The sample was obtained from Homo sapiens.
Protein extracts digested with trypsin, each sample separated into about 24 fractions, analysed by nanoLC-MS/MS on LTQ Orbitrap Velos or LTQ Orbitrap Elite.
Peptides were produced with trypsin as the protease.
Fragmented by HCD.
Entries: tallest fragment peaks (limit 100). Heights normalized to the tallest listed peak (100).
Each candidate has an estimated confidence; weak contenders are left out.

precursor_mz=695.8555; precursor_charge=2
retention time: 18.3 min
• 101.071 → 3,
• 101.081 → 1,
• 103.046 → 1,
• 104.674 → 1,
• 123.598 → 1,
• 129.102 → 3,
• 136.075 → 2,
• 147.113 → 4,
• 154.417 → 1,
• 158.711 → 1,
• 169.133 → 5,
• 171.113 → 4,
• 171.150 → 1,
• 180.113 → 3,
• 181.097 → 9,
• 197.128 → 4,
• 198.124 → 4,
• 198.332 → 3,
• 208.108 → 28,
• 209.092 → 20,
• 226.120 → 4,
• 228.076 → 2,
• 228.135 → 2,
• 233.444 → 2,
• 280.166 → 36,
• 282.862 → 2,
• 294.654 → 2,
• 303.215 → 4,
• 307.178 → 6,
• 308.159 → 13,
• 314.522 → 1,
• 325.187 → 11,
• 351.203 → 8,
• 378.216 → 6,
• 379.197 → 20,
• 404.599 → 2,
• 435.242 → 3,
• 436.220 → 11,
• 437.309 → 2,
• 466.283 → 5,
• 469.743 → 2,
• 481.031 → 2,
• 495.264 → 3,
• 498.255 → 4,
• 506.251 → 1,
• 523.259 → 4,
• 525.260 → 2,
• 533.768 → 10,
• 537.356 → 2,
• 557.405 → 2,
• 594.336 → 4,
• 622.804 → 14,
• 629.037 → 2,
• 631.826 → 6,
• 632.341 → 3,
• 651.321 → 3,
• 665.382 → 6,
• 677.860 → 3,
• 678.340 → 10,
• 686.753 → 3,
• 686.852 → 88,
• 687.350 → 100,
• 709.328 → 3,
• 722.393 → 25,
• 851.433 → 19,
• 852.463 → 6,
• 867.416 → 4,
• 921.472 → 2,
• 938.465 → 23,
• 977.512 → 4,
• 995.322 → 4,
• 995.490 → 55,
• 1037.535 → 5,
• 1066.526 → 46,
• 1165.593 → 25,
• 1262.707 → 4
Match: QPVAGSEGAQYRK
Probability correct: 99%
Competing matches: none
Modifications: none | Theoretical neutral mass: 1389.7001 Da | Error: -2.6 ppm | Cleavages seen: 12 of 12 | Protein's organism: Homo sapiens | Residues whose order the peaks leave open: none
Interpreted peaks: 687.350 is p-NH3^2+; 686.852 is p-H2O^2+; 995.490 is y9; 1066.526 is y10; 208.108 is b2-H2O; 722.393 is y6; 1165.593 is y11; 938.465 is y8; 379.197 is b4-NH3; 209.092 is b2-NH3; 851.433 is y7; 622.804 is b12^2+; 308.159 is b3-NH3; 325.187 is b3; 436.220 is b5-NH3; 533.768 is y10^2+; 665.382 is y5; 631.826 is y12^2+; 378.216 is b4-H2O; 307.178 is b3-H2O; 466.283 is y3; 169.133 is PV-CO internal; 523.259 is b6-NH3; 147.113 is y1; 198.124 is a2; 171.113 is VA internal; 226.120 is b2; 594.336 is y4; 197.128 is PV internal; 498.255 is y9^2+; 303.215 is y2; 129.102 is y1-H2O; 435.242 is b5-H2O; 101.071 is a1; 228.135 is VAG internal; 136.075 is imm Y; 525.260 is y10-NH3^2+; 469.743 is y8^2+